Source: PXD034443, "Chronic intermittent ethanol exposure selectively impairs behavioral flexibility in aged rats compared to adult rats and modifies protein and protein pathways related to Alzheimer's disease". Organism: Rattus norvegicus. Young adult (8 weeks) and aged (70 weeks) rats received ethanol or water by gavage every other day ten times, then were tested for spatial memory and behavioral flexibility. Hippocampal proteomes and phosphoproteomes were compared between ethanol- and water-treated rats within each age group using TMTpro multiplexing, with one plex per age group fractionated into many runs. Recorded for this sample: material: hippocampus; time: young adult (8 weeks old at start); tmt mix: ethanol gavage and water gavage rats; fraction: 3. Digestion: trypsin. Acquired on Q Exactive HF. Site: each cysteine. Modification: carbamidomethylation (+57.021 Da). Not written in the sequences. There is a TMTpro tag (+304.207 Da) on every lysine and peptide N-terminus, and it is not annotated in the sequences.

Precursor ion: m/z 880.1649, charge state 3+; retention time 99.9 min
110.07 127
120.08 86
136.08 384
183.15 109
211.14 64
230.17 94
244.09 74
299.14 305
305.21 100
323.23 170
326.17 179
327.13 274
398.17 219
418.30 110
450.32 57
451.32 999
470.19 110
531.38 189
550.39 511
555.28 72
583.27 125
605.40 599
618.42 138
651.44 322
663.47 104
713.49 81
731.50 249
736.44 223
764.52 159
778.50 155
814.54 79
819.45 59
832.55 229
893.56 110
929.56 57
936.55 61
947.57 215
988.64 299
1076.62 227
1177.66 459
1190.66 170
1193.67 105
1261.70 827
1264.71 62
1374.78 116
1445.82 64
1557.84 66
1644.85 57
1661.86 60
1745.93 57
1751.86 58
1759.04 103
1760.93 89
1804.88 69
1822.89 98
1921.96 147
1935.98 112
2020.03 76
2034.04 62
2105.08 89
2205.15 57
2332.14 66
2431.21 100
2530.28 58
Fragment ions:
  451.32 y1 +K
  550.39 y2 +V
  651.44 y3 +T
  764.52 y4 +L
  893.56 y5 +E
  1193.67 y8 +GNE
  1264.71 y9 +A
  418.30 b1 +L
  531.38 b2 +I
  618.42 b3 +S
  731.50 b4 +L
  832.55 b5 +T
  947.57 b6 +D
  1076.62 b7 +E
  1190.66 b8 +N
  1261.70 b9 +A
  1374.78 b10 +L
  1445.82 b11 +A
  1745.93 b14 +GNE
  713.49 b4-H2O
  814.54 b5-H2O
  929.56 b6-H2O
  244.09 internal EN
  305.21 whole tag
ID: LISLTDENALAGNEELTVK
Match probability: 0.99
Modified residues: only the fixed ones | Elemental formula: C103[13C]14H198N24[15N]4O39 | Error: +0.3 ppm | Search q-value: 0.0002 | Protein: Endoplasmin (Hsp90b1, Q66HD0) | Taxon: Rattus norvegicus | Observed mass: 2637.473 Da